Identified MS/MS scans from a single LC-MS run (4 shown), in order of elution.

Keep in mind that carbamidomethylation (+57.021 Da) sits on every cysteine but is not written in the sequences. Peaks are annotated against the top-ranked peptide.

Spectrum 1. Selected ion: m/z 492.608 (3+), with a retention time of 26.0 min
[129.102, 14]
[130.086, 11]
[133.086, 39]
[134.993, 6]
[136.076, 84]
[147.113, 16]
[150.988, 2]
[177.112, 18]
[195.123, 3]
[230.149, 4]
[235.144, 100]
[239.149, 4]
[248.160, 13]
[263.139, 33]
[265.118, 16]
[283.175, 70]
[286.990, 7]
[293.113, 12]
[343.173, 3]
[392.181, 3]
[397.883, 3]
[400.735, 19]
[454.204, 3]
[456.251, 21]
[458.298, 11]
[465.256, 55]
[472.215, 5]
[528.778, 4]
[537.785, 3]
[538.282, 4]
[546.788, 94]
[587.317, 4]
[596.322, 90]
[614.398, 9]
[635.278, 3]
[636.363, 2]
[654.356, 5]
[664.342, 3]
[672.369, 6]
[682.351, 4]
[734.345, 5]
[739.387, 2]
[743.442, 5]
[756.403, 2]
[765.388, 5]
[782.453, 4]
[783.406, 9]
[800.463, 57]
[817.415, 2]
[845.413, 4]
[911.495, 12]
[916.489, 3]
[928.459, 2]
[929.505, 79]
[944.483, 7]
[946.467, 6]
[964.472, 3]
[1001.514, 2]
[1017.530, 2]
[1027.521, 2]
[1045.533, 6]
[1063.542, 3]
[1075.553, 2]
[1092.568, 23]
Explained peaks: 147.113 = y1, 248.160 = y2, 458.298 = y4, 614.398 = y5, 743.442 = y6, 800.463 = y7, 400.735 = y7++, 929.505 = y8, 465.256 = y8++, 1092.568 = y9, 546.788 = y9++, 596.322 = y10++, 397.883 = y10+++, 130.086 = y1-NH3, 230.149 = y2-H2O, 782.453 = y7-H2O, 911.495 = y8-H2O, 456.251 = y8-H2O++, 537.785 = y9-H2O++, 587.317 = y10-H2O++, 1001.514 = b8-NH3, 129.102 = a1, 235.144 = internal VY-CO, 263.139 = internal VY, 265.118 = internal YE-CO, 293.113 = internal YE, 343.173 = internal GER, 392.181 = internal VYE, 472.215 = internal EGER, 136.076 = imm Y, 538.282 = y9-H2O++ M+1
ID: [Carbamyl]-IKVYEGERPLTK (fairly confident)
Theoretical neutral mass: 1474.8144 Da
Protein: Endoplasmic reticulum chaperone BiP (HSPA5, P11021)
Position in protein: 463-474
Order not shown by the fragments: I1-K2, P9-L10

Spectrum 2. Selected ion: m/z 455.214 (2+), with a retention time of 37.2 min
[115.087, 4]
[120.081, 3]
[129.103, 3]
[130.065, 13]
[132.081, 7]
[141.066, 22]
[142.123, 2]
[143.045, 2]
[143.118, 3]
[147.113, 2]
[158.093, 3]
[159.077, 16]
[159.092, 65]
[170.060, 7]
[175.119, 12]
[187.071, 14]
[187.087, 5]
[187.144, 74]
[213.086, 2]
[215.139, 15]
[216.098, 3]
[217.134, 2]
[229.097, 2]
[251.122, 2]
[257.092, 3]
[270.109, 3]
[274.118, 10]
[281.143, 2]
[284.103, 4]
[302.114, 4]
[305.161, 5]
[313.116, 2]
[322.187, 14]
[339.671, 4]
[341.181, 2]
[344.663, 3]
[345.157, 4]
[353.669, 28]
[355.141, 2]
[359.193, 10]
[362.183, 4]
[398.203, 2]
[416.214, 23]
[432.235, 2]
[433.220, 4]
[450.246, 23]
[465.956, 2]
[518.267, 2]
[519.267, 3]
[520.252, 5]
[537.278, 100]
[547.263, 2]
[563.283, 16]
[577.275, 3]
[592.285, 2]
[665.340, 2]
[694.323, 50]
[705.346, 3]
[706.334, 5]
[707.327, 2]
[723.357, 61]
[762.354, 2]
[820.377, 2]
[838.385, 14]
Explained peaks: 175.119 = y1, 322.187 = y2, 450.246 = y3, 537.278 = y4, 723.357 = y5, 362.183 = y5++, 838.385 = y6, 187.071 = b2, 158.093 = y1-NH3, 305.161 = y2-NH3, 432.235 = y3-H2O, 433.220 = y3-NH3, 519.267 = y4-H2O, 520.252 = y4-NH3, 705.346 = y5-H2O, 706.334 = y5-NH3, 353.669 = y5-NH3++, 820.377 = y6-H2O, 355.141 = b3-H2O, 159.077 = a2, 345.157 = a3, 216.098 = internal SQ, 274.118 = internal WS, 302.114 = internal N[Deamidated]W, 120.081 = imm F, 159.092 = imm W
ID: AN[Deamidated]WSQFR (confident)
Theoretical neutral mass: 908.4141 Da
Protein: Insulin-like peptide INSL6 (INSL6, Q9Y581)
Position in protein: 48-54
Order not shown by the fragments: none

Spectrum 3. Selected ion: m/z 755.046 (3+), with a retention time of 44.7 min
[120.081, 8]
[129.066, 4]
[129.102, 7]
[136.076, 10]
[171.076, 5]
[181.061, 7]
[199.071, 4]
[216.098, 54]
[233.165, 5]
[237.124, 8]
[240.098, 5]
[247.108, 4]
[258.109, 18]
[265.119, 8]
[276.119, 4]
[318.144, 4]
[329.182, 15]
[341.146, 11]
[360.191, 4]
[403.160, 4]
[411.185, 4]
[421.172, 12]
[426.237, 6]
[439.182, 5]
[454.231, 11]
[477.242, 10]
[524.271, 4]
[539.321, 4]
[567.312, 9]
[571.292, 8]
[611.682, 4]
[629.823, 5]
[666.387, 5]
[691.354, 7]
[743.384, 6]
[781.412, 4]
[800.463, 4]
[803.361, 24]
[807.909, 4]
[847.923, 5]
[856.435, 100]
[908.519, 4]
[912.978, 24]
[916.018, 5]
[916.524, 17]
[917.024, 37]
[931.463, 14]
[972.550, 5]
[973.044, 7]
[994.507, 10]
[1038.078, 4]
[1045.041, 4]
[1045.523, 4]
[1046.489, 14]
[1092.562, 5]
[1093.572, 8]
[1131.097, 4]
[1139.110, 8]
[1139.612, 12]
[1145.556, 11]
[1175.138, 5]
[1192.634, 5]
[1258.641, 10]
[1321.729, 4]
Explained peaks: 477.242 = y4, 803.361 = y7, 931.463 = y8, 1046.489 = y9, 1145.556 = y10, 1258.641 = y11, 629.823 = y11++, 743.384 = y13++, 807.909 = y14++, 856.435 = y15++, 912.978 = y16++, 994.507 = y17++, 1045.041 = y18++, 276.119 = b3, 439.182 = b4, 847.923 = y15-NH3++, 258.109 = b3-H2O, 421.172 = b4-H2O, 411.185 = a4, 216.098 = internal QS, 237.124 = internal TY-CO, 247.108 = internal TY-H2O, 265.119 = internal TY, 341.146 = internal PEN, 454.231 = internal LPEN, 567.312 = internal PENIL, 666.387 = internal PENILV, 136.076 = imm Y
ID: SSTYLPENILVDKPNDQSSR (confident)
Theoretical neutral mass: 2262.1128 Da
Protein: Muskelin (MKLN1, Q9UL63)
Position in protein: 27-46
Order not shown by the fragments: N8-I9, P14-D16, Q17-R20

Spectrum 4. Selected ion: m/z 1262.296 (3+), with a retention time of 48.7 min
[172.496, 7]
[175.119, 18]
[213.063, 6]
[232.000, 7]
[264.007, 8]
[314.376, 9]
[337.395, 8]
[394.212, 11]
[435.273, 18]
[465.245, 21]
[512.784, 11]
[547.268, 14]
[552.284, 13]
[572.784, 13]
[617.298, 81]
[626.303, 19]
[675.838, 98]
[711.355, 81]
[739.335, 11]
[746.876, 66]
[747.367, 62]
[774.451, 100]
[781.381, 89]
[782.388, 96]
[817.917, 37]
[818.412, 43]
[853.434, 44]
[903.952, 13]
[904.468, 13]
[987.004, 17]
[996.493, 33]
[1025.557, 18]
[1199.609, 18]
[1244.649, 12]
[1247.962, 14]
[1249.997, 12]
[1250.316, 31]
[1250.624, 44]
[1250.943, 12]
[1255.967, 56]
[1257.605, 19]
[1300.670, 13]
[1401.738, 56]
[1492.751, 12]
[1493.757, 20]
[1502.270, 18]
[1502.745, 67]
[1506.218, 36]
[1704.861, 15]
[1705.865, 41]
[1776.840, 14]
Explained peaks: 175.119 = y1, 435.273 = y3, 774.451 = y6, 1025.557 = y9, 1199.609 = y11, 1300.670 = y12, 1401.738 = y13, 1502.745 = y14, 1704.861 = y16, 1502.270 = y31++, 394.212 = b4, 465.245 = b5, 552.284 = b6, 781.381 = b9, 1492.751 = b17, 1705.865 = b20, 1493.757 = y31-NH3++, 1255.967 = p-H2O+++, 782.388 = b9 M+1
ID: PPQAASTGAPQSSAVAAAAATTTATTTTTSSGGHPLEFLR at M+1 (fairly confident)
Theoretical neutral mass: 3782.8711 Da
Protein: UV excision repair protein RAD23 homolog B (RAD23B, P54727)
Position in protein: 241-280
Order not shown by the fragments: P1-A4, T7-A9, P10-A17, T21-A24, G32-H34, P35-E37, F38-L39

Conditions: Sample origin: Homo sapiens. How were the ions fragmented? By HCD.